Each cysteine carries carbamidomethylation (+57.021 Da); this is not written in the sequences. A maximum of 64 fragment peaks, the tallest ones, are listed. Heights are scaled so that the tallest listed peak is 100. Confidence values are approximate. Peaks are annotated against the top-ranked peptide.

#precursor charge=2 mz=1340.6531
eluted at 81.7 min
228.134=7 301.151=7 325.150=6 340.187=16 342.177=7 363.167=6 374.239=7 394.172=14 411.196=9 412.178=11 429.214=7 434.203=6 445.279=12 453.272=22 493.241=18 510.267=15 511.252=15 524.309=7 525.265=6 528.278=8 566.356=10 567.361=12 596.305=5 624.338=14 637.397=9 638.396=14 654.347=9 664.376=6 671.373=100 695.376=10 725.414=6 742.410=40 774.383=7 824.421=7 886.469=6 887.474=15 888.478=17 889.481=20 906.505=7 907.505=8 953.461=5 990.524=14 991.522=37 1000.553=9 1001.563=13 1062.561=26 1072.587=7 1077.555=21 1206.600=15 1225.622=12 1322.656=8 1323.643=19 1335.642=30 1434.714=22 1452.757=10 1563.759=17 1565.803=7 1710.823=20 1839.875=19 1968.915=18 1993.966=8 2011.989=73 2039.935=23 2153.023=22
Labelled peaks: 228.134 b2 | 301.151 int(VNS) | 325.150 b3-NH3 | 342.177 b3 | 374.239 y3 | 411.196 b4-H2O | 412.178 b4-NH3 | 429.214 b4 | 445.279 y4 | 510.267 b5-H2O | 511.252 b5-NH3 | 525.265 int(PEANL) | 528.278 b5 | 624.338 b6-NH3 | 654.347 y6-NH3 | 671.373 y6 | 695.376 b7-NH3 | 742.410 y7 | 824.421 b8-NH3 | 889.481 y8 | 953.461 b9-NH3 | 990.524 y9 | 1077.555 y10 | 1206.600 y11 | 1335.642 y12 | 1434.714 y13 | 1563.759 y14 | 1710.823 y15 | 1839.875 y16 | 1968.915 y17 | 2039.935 y18 | 2153.023 y19
Proposed sequence: QVNSVLAEEFEVEESTFAPEANLK (99%)
Calculated mass: 2679.2916 Da | Precursor mass error: +0.0 ppm | Bonds covered: 19 of 23 | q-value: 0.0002 | Source protein: Acyl carrier protein (acpP, D8DVZ7) | Taxon: Segatella baroniae

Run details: Biological source: Segatella baroniae B14. Experimental condition: strain: B14; material: cells; medium: M2-B. The protein sample was treated with trypsin for digestion. For these measurements the instrument was Q Exactive HF and fragmentation was done by HCD.